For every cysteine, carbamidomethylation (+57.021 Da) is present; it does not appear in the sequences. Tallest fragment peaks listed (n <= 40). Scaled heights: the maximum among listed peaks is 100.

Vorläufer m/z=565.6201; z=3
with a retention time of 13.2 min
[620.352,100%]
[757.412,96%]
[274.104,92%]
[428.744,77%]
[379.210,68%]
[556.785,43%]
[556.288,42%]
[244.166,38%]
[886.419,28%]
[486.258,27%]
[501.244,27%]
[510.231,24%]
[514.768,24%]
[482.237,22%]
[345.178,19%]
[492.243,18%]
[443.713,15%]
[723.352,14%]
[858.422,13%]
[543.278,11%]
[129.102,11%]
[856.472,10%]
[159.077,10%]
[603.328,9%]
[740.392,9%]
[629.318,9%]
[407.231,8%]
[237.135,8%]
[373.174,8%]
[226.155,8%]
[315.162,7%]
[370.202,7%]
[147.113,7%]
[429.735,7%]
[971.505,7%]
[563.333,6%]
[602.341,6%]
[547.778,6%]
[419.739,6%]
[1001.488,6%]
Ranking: {"VLHHDHSQTQSLHR": "toss-up, 60%", "another sequence or form": "toss-up, 40%"}
Fragment assignments: -

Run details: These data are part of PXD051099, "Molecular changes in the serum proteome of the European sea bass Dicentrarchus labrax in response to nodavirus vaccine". This sample is of Dicentrarchus labrax origin. The sample: material: blood serum. The enzyme used for digestion was trypsin. Instrument used: Orbitrap Exploris 480.